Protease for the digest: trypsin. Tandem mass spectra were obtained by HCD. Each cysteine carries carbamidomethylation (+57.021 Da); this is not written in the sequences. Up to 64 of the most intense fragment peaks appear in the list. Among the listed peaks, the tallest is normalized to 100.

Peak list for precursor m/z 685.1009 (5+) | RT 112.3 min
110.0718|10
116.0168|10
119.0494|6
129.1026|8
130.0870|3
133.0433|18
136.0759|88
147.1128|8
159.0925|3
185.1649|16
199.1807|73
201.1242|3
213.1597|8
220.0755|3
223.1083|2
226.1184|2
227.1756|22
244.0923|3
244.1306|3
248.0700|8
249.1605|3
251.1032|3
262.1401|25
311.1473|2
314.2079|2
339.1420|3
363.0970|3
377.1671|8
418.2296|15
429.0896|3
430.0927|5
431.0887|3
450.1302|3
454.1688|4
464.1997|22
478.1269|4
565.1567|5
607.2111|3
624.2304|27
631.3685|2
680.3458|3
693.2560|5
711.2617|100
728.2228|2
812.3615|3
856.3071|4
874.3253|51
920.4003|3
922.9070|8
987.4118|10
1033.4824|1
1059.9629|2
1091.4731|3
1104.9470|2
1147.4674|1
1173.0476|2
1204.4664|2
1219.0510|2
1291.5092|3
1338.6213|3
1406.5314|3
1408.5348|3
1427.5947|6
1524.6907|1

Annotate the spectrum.
110.0718: immonium H, 129.1026: y1-H2O, 130.0870: y1-NH3, 133.0433: immonium C(cam), 136.0759: immonium Y, 147.1128: y1, 159.0925: immonium W, 199.1807: a2, 201.1242: internal IS, 220.0755: internal SC-CO, 223.1083: internal YS-CO, 227.1756: b2, 244.0923: internal QD, 244.1306: y2-H2O, 248.0700: internal SC, 251.1032: internal YS, 262.1401: y2, 314.2079: b3, 339.1420: internal SGGH, 363.0970: internal CSD, 377.1671: y3, 450.1302: internal SCSD, 464.1997: y4, 478.1269: internal CSDD, 624.2304: y5, 693.2560: y6-H2O, 711.2617: y6, 812.3615: b21^3, 856.3071: y7-H2O, 874.3253: y7, 987.4118: y8, 1204.4664: y10, 1406.5314: y12

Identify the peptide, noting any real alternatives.
LISGGHDNRVNCIQWHQDSGCLYSCSDDK (99%)

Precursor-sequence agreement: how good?
A theoretical m/z of 685.1007 puts the error at +0.3 ppm.

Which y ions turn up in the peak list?
y1, y2, y3, y4, y5, y6, y7, y8, y10 and y12.